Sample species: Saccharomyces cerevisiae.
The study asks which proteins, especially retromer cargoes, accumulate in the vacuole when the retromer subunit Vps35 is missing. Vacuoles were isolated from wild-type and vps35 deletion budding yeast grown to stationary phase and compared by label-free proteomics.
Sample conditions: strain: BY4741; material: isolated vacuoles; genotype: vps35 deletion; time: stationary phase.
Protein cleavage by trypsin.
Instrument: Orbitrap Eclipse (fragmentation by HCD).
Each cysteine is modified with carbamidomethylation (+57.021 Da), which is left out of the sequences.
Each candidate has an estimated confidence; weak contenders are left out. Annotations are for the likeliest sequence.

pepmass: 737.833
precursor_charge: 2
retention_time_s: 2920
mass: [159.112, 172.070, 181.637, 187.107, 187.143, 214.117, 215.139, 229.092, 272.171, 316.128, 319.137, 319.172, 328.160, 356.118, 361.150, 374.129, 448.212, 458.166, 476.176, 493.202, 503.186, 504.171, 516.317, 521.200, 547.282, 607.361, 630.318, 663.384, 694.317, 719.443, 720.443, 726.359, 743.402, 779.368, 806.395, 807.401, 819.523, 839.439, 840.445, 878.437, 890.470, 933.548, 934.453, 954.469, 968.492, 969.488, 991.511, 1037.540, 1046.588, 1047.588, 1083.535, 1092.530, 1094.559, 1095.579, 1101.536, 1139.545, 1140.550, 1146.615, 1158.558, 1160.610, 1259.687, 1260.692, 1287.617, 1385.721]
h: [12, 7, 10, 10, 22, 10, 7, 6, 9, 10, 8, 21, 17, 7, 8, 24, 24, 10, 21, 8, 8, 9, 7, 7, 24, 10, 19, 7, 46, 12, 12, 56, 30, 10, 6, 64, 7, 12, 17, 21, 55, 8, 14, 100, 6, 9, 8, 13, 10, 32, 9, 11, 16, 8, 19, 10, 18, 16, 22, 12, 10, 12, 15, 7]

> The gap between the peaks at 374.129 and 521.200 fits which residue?
The two peaks differ by 147.071; this matches phenylalanine (F), residue mass 147.068.

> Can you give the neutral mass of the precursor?
Result 1473.651 Da; calc: (m/z − 1.00728) × 2.

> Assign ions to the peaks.
| m/z | ion |
|---|---|
| 319.172 | y3 +GSR |
| 448.212 | y4 +E |
| 547.282 | y5 +V |
| 694.317 | y6 +M[Oxidation] |
| 807.401 | y7 +L |
| 954.469 | y8 +F |
| 1101.536 | y9 +F |
| 1158.558 | y10 +G |
| 374.129 | b4 |
| 521.200 | b5 +F |
| 630.318 | y6-CH4SO |
| 743.402 | y7-CH4SO |
| 890.470 | y8-CH4SO |
| 1037.540 | y9-CH4SO |
| 1083.535 | y9-H2O |
| 1094.559 | y10-CH4SO |
| 1140.550 | y10-H2O |
| 356.118 | b4-H2O |
| 503.186 | b5-H2O |
| 504.171 | b5-NH3 |
| 493.202 | a5 |
| 319.137 | internal NGF |

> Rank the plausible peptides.
DSNGFFLM[Oxidation]VEGSR
Probability correct: 99%

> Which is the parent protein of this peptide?
Repressible alkaline phosphatase (PHO8, P11491), residues 316 to 328.

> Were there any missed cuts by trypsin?
None.

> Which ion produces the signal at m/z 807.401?
The ion at m/z 807.401 is y7, corresponding to the last 7 residues (LMVEGSR), charge 1+.

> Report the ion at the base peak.
m/z 954.469 is identified as y8, representing the last 8 residues (FLMVEGSR), charge 1+.